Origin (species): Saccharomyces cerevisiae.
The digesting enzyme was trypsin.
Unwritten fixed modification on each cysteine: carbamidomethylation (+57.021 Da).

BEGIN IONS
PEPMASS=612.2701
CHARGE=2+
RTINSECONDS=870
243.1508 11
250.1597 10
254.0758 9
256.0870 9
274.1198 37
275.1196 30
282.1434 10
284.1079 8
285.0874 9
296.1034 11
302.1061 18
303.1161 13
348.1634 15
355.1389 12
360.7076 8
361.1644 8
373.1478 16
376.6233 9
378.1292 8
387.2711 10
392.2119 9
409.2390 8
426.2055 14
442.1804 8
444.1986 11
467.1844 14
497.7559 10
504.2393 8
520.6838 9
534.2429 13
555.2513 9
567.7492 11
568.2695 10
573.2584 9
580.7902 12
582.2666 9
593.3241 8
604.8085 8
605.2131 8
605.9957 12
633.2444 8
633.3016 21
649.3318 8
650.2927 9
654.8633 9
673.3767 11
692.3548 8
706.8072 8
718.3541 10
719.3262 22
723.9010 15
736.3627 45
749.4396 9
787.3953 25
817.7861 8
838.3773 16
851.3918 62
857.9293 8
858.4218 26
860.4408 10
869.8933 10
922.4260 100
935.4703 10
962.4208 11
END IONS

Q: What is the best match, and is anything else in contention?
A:
#1 DWADSDM[+15.9949]VIR [confident]

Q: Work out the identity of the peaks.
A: 922.4260 = y8 | 851.3918 = y7 | 736.3627 = y6 | 274.1198 = a2 | 787.3953 = y7-CH4SO | 373.1478 = b3 | 355.1389 = b3-H2O | 387.2711 = y3 | 718.3541 = y6-H2O | 649.3318 = y5

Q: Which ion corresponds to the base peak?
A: Identity of m/z 922.4260: y8 - the last 8 residues (ADSDMVIR), charge 1+.

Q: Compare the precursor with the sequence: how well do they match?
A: The calculated m/z comes out at 612.2717, for an error of -2.6 ppm.

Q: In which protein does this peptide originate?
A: Histidine--tRNA ligase, mitochondrial (HTS1, P07263), residues 63 to 72.

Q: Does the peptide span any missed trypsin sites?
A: Missed cleavages: none.